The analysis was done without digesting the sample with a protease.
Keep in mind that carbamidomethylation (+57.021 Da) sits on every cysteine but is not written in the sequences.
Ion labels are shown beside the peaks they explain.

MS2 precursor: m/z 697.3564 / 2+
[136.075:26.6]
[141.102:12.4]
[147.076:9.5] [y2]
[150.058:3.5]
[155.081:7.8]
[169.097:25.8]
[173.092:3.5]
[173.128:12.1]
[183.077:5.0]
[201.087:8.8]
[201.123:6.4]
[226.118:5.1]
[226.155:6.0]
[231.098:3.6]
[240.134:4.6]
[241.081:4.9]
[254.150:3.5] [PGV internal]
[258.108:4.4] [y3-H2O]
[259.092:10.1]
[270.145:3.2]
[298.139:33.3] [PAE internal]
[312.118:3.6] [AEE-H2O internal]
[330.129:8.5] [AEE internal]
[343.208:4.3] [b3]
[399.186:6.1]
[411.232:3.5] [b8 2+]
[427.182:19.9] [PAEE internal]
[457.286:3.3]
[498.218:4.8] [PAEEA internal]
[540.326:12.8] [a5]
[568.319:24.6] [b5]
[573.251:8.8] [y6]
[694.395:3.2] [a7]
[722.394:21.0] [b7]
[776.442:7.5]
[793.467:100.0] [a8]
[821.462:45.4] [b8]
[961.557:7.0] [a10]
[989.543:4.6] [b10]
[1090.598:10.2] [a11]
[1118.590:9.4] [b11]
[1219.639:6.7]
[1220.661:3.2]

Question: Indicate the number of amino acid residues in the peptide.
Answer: 14 amino acid residues.

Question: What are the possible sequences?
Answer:
* RVSPQPGVPAEEAG - 99%

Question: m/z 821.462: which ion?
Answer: The peak at m/z 821.462 comes from b8, that is, the first 8 residues (RVSPQPGV), charge 1+.

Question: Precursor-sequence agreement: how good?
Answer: Calculated m/z: 697.3571; error: -1.1 ppm.